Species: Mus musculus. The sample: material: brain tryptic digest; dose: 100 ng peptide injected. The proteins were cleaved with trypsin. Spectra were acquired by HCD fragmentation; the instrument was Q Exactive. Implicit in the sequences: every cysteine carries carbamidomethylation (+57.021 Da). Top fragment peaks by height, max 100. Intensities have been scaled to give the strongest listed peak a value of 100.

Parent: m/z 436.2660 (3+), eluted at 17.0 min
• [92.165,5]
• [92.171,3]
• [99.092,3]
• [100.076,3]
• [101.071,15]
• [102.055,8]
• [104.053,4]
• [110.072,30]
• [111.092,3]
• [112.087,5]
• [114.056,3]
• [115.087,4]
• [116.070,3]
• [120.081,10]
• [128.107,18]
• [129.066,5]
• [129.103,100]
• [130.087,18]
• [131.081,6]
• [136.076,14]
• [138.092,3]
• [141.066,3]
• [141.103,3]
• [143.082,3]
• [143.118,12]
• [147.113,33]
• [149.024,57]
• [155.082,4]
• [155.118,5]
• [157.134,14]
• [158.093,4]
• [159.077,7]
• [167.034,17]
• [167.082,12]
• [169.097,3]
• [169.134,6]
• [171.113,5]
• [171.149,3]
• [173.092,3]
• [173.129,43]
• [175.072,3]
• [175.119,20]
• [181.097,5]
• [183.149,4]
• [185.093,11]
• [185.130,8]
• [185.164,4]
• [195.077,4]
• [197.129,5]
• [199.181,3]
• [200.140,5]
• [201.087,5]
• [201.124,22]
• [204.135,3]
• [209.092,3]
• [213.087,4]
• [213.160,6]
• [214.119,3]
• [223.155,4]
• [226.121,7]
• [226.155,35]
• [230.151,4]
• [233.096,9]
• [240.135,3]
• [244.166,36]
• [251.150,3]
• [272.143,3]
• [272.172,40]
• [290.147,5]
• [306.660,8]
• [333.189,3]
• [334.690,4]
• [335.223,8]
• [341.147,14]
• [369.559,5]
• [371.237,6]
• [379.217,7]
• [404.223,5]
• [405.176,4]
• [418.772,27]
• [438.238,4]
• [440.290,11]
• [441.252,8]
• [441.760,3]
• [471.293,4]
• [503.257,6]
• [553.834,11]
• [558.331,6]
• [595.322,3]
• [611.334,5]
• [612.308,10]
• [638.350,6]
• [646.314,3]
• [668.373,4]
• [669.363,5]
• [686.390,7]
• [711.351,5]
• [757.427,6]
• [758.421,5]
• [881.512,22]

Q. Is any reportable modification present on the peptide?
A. Nope.

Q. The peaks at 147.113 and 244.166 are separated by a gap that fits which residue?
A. Difference 97.053, in line with proline (P) (residue mass 97.053).

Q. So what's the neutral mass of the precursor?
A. 1305.776 Da, which is the difference m/z − 1.00728 multiplied by 3.

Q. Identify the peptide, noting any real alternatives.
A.
#1 VTPKPDTKPVPK (99%)

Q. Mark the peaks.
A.
129.103 → y1-H2O+
130.087 → y1-NH3+
147.113 → y1+
173.129 → a2+
201.124 → b2+
226.155 → y2-H2O+
244.166 → y2+
335.223 → y6++
369.559 → y10+++
438.238 → PKPD internal
440.290 → y4+
553.834 → y10++
638.350 → b6+
881.512 → y8+